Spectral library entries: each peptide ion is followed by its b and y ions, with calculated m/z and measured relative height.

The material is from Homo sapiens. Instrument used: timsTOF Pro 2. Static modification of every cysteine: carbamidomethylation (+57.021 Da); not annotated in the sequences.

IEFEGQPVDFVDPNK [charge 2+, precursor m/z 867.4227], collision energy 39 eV
243.134[0.54] b2
358.208[1.00] y3
390.202[0.33] b3
473.235[0.46] y4
519.245[0.51] b4
572.304[0.47] y5
576.266[0.40] b5
704.325[0.19] b6
719.372[0.51] y6
801.378[0.07] b7
834.399[0.35] y7
900.446[0.40] b8
933.468[0.17] y8
1015.473[0.41] b9
1030.520[0.26] y9
1158.579[0.67] y10
1215.600[0.41] y11
1261.610[0.10] b11
1344.643[0.28] y12
1376.637[0.50] b12
1491.711[0.30] y13

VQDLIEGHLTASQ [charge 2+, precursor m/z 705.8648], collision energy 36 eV
228.134[1.00] b2
343.161[0.86] b3
456.245[0.33] b4
569.329[0.36] b5
656.336[0.82] y6
698.372[0.52] b6
713.358[0.06] y7
842.400[0.27] y8
892.452[0.42] b8
955.484[0.20] y9
1005.536[0.14] b9
1068.568[0.33] y10
1106.584[0.35] b10
1177.621[0.38] b11
1183.595[0.29] y11

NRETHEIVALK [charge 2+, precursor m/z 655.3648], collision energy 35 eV
331.234[0.92] y3
638.300[1.00] b5
767.343[0.26] b6
880.427[0.75] b7
979.496[0.52] b8
1050.533[0.44] b9
1163.617[0.30] b10

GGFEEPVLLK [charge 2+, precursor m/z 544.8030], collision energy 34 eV
260.197[1.00] y2
373.281[0.65] y3
472.349[0.45] y4
569.402[0.82] y5
698.445[0.33] y6
827.487[0.67] y7
974.556[0.86] y8

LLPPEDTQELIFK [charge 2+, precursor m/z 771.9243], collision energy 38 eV
227.175[0.64] b2
407.265[1.00] y3
777.451[0.42] y6
878.498[0.07] y7
894.457[0.16] b8
1023.499[0.15] b9
1122.568[0.33] y9
1219.620[0.13] y10
1316.673[0.19] y11

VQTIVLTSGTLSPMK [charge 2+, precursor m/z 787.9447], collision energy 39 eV
329.182[1.00] b3
375.206[0.84] y3
442.266[0.71] b4
462.238[0.46] y4
541.334[0.49] b5
676.370[0.80] y6
820.423[0.42] y8
921.471[0.98] y9
1000.567[0.33] b10
1034.555[0.65] y10
1133.623[0.71] y11
1246.708[0.40] y12
1347.755[0.27] y13

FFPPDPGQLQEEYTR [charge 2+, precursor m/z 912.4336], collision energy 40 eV
295.144[0.90] b2
392.197[0.57] b3
439.230[1.00] y3
938.458[0.76] y7
1220.591[0.59] y10
1529.723[0.36] y13

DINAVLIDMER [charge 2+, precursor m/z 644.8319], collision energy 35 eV
229.118[0.22] b2
343.161[0.27] b3
414.198[0.78] b4
435.202[0.36] y3
513.267[0.26] b5
550.229[0.45] y4
626.351[0.14] b6
663.313[0.51] y5
739.435[0.15] b7
776.397[1.00] y6
875.466[0.75] y7
946.503[0.21] y8
1060.546[0.20] y9

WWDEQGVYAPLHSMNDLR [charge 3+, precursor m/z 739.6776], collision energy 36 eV
288.203[0.55] y2
373.166[0.45] b2
436.706[0.93] y7++
541.774[0.81] y9++
617.235[0.71] b4
708.359[0.48] y12++
735.345[0.53] y6
745.294[0.91] b5
800.899[0.83] y14++
802.315[0.76] b6
872.404[0.55] y7
901.384[1.00] b7
922.933[0.67] y16++
985.488[0.32] y8
1015.973[0.91] y17++
1082.541[0.23] y9
1153.578[0.48] y10
1316.642[0.47] y11
1472.731[0.57] y13